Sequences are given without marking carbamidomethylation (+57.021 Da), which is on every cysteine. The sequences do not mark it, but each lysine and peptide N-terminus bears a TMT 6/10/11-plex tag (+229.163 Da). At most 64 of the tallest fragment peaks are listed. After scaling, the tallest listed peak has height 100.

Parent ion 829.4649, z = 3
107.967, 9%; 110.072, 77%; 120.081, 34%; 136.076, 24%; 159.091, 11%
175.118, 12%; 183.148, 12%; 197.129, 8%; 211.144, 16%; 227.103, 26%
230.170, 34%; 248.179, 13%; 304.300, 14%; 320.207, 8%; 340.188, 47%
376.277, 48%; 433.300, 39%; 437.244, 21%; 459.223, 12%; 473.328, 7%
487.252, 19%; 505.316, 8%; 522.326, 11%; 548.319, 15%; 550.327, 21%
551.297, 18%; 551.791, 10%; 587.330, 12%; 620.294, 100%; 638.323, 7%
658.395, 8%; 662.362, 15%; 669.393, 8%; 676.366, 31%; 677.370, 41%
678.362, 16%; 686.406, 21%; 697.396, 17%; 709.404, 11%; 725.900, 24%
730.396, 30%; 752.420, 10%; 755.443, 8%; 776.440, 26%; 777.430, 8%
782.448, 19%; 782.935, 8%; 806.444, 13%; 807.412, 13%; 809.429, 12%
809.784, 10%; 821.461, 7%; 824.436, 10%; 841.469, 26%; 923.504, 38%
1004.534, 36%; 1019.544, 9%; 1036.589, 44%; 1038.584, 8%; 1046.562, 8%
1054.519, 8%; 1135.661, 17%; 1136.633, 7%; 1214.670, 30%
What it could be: {"YFSTLYPLHVLFVEDGK": "near certain"}
Precursor error: +2.6 ppm
Share of listed intensity explained: 50%
Source protein: AP-1 complex subunit beta-1 (Ap1b1, P52303)
Location: 827-843
Protein's organism: Rattus norvegicus
Neutral mass: 2485.373 Da
Termini: one end was not made by the enzyme
Peak annotations:
imm(H): 110.072
imm(F): 120.081
imm(Y): 136.076
internal-PL-28: 183.148
internal-PL: 211.144
whole tag: 230.170
y1: 376.277
y2: 433.300
y3: 548.319
b9^2: 676.366
y4: 677.370
b10^2: 725.900
y5: 776.440
b11^2: 782.448
b5: 841.469
y6: 923.504
b6: 1004.534
y7: 1036.589
y16-18^2: 1038.584
y8: 1135.661
b8: 1214.670

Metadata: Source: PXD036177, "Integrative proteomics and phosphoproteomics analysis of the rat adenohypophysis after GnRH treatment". Sample species: Rattus norvegicus. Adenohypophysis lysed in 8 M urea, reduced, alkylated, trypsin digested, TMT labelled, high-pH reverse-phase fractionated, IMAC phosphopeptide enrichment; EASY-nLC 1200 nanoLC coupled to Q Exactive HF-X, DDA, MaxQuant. Conditions of this sample: material: adenohypophysis; multiplexed conditions: negative control and GnRH (gonadorelin) treated. Protein cleavage by trypsin. How were the ions fragmented? By HCD.